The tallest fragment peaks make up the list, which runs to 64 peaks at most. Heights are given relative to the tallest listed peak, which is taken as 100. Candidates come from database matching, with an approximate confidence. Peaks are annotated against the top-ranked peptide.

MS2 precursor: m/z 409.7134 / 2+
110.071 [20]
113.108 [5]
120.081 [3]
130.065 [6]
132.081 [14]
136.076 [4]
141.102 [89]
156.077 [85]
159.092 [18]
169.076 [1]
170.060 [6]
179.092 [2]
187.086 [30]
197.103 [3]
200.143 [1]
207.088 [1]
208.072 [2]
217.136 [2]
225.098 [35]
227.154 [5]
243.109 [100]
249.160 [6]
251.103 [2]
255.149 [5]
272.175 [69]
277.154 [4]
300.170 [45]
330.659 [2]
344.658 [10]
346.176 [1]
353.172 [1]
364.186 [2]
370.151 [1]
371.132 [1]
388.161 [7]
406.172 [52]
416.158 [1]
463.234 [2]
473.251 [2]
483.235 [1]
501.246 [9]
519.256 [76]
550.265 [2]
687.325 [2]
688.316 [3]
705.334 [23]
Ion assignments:
y1	156.077
y2	243.109
y3	406.172
y4	519.256
y5	705.334
y5^2	353.172
b2	300.170
y2-H2O	225.098
y3-H2O	388.161
y4-H2O	501.246
y5-H2O	687.325
a2	272.175
int IY-CO	249.160
int YS	251.103
int IY	277.154
int IYS-H2O	346.176
int IYS	364.186
int WIY	463.234
int WIYS	550.265
immonium H	110.071
immonium Y	136.076
immonium W	159.092
Peptide: LWIYSH (confidence 99%)
Monoisotopic mass: 817.4123 Da; Mass error: -0.0 ppm; Cleavages seen: 5 of 5

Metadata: The biological source of the sample is Homo sapiens. The fragmentation method was HCD.